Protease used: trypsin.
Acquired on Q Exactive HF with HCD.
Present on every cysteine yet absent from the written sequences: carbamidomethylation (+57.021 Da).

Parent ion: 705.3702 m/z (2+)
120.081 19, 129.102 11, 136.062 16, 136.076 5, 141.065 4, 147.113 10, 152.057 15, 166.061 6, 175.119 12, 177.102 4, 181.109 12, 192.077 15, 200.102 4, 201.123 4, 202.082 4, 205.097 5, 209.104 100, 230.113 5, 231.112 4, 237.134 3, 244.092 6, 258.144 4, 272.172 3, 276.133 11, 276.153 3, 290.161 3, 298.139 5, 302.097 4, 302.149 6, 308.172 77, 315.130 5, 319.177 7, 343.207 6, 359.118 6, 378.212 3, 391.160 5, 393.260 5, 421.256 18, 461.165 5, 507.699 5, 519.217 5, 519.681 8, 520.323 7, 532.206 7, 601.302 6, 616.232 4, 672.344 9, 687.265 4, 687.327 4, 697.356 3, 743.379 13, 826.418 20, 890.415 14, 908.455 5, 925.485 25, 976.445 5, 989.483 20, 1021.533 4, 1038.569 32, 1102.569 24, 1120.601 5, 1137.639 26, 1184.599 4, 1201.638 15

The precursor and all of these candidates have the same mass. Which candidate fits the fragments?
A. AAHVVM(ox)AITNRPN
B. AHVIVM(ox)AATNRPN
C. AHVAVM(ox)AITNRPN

AHVIVM(ox)AATNRPN, option B.

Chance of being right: 99%
Peaks accounted for:
b2: 209.104
b3: 308.172
y10-CH4SO: 1038.569
y11-CH4SO: 1137.639
y9-CH4SO: 925.485
y10: 1102.569
y8-CH4SO: 826.418
y9: 989.483
b4: 421.256
y11: 1201.638
y8: 890.415
y7: 743.379
a2: 181.109
y6: 672.344
b5: 520.323
y5: 601.302
y2: 230.113
a4: 393.260
y11-NH3: 1184.599
internal HV: 237.134
b3-H2O: 290.161